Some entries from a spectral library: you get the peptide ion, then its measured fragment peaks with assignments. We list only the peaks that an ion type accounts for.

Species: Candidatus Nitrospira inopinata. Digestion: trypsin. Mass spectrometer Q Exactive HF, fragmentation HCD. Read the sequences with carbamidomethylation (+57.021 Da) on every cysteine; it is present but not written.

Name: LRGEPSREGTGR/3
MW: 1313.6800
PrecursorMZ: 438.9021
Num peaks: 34
102.056 4 immonium E
112.088 15 immonium R-NH3
158.093 8 y1-NH3
159.077 4 internal-GT
175.119 16 y1
215.114 4 y2-NH3
232.141 6 y2
253.166 18 b2-NH3
270.193 7 b2
277.159 5 b5^2+
329.668 6 y6-NH3^2+
333.188 5 y3
390.211 29 y4
398.725 9 b7^2+
401.207 8 y11^3+
421.219 9 y8-H2O^2+
421.711 10 y8-NH3^2+
428.263 16 a4
430.224 100 y8^2+
432.898 14 prec-H2O^3+
433.228 30 prec-NH3^3+
456.258 53 b4
494.746 5 y9^2+
501.242 9 y5-H2O
519.254 26 y5
523.256 70 y10^2+
533.276 4 b10-H2O^2+
542.282 5 b10^2+
570.792 13 b11^2+
592.793 29 y11-NH3^2+
640.340 5 b6
658.329 4 y6-NH3
745.360 6 y7-NH3
779.421 7 b7-NH3
Probability: 99%

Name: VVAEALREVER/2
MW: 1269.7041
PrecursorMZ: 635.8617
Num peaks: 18
112.088 12 immonium R-NH3
158.093 8 y1-NH3
171.150 51 a2
175.119 100 y1
199.145 31 b2
270.182 8 b3
403.231 10 y3
436.752 25 y7^2+
532.272 6 y4
586.331 7 y10^2+
671.346 5 y5-NH3
784.435 7 y6-NH3
855.469 11 y7-NH3
868.488 7 b8
984.513 11 y8-NH3
1055.551 31 y9-NH3
1068.615 9 a10
1096.602 32 b10
Probability: 99%

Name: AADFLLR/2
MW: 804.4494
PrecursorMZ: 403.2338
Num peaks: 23
86.097 19 immonium L/I
112.087 2 immonium R-NH3
115.087 100 a2
120.081 13 immonium F
143.082 58 b2
158.093 5 y1-NH3
159.077 5 internal-AD-CO
175.119 45 y1
187.072 5 internal-AD
233.165 3 internal-FL-CO
235.108 11 internal-DF-CO
258.109 15 b3
261.161 2 internal-FL
263.103 9 internal-DF
271.177 10 y2-NH3
288.203 17 y2
376.187 8 internal-DFL
384.261 3 y3-NH3
401.288 25 y3
548.357 44 y4
645.373 2 y5-H2O
663.383 52 y5
734.421 11 y6
Probability: 99%

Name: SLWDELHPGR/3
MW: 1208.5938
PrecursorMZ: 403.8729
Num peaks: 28
86.097 33 immonium L/I
110.072 16 immonium H
159.092 39 immonium W
165.101 2 y3^2+
173.129 100 a2
175.119 11 y1
201.124 7 b2
217.082 2 internal-DE-CO
232.141 3 y2
233.630 6 y4^2+
245.077 4 internal-DE
251.150 2 internal-LH
290.172 3 y5^2+
302.114 8 internal-WD
312.168 4 y3-NH3
329.194 48 y3
345.687 2 y6-H2O^2+
354.693 2 y6^2+
380.193 2 internal-ELH
412.208 9 y7^2+
431.157 6 internal-WDE
466.253 16 y4
495.220 2 internal-DELH
496.734 24 y8-NH3^2+
505.248 4 y8^2+
579.337 8 y5
708.379 10 y6
823.405 16 y7
Probability: 99%

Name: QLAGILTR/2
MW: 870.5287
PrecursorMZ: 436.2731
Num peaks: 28
74.061 7 immonium T
84.045 11 immonium Q-NH3
86.097 94 immonium L/I
101.072 12 a1
112.087 4 immonium R-NH3
129.066 11 internal-AG
158.093 12 y1-NH3
175.119 46 y1
197.129 50 internal-LT-H2O
214.155 44 a2
215.140 4 internal-LT
224.140 27 b2-H2O
225.124 9 b2-NH3
242.150 17 b2
251.671 5 y4^2+
259.141 9 y2-NH3
276.167 21 y2
295.177 7 b3-H2O
296.161 22 b3-NH3
352.198 5 b4-H2O
353.182 14 b4-NH3
372.224 6 y3-NH3
389.251 66 y3
427.267 73 prec-H2O^2+
502.336 17 y4
559.357 63 y5
630.394 100 y6
743.479 7 y7
Probability: 99%